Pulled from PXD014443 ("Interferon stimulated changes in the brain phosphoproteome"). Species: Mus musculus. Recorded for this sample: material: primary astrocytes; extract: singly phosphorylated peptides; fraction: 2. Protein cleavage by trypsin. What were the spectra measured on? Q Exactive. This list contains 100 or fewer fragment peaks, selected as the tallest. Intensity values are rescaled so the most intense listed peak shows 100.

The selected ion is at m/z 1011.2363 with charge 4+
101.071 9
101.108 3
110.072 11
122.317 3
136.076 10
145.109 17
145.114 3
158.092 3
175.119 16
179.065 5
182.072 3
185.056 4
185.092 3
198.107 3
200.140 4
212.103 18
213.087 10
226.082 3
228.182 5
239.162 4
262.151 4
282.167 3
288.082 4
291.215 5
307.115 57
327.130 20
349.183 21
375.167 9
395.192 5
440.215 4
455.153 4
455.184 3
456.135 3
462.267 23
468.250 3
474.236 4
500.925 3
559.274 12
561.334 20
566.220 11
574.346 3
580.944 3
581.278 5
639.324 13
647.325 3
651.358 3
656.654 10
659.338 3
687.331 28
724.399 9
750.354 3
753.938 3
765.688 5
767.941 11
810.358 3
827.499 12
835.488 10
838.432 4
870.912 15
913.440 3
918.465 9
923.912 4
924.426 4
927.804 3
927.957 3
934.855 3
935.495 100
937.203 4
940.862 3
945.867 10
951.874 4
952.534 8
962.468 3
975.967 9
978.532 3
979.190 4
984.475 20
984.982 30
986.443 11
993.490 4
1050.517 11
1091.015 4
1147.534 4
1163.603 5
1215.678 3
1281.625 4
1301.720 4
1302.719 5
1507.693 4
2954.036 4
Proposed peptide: (+144.10)-HGGYQPSDEHK(+144.10)TDLNPDNLQGGDDLDPNYVLSSR, probability 99%
PTMs: an iTRAQ 4-plex tag on the N-terminus and an iTRAQ 4-plex tag on K11
Molecular formula: C166[13C]6H261N49[15N]2O62
Explained intensity: 65%
Bonds covered: 18 of 33
Protein: Creatine kinase B-type (Ckb, Q04447)
Protein positions: 97-130
Observed mass: 4040.916 Da
Stretches of unproven order: G2-Y4, P6-D8, E9-D13, L14-N15, P16-N18, L19-Q20, G21-D24
Fragment annotation: {"y8": 935.495, "b15^2+ 13C": 984.982, "b5": 687.331, "y4": 462.267, "y3": 349.183, "internal NPD": 327.130, "y5": 561.334, "b15^2+": 984.475, "internal NP": 212.103, "intact tag": 145.109, "y1": 175.119, "b13^2+": 870.912, "b4": 559.274, "y9": 1050.517, "b8": 986.443, "internal PSDEH": 566.220, "imm H": 110.072, "imm Y": 136.076, "internal PD": 213.087, "b15^3+": 656.654, "y8-17": 918.465, "imm Q": 101.071, "internal PNY": 375.167, "y6": 724.399, "b15-17^2+": 975.967, "y10": 1163.603, "b13^3+ 13C": 581.278, "y2": 262.151, "y7": 838.432, "internal DLNP": 440.215, "internal PNYV": 474.236, "y14": 1507.693, "internal GDD": 288.082, "b18^2+": 1147.534, "b1": 282.167, "b13^3+": 580.944, "internal PS": 185.092, "y8^2+": 468.250, "a5": 659.338, "y1-17": 158.092}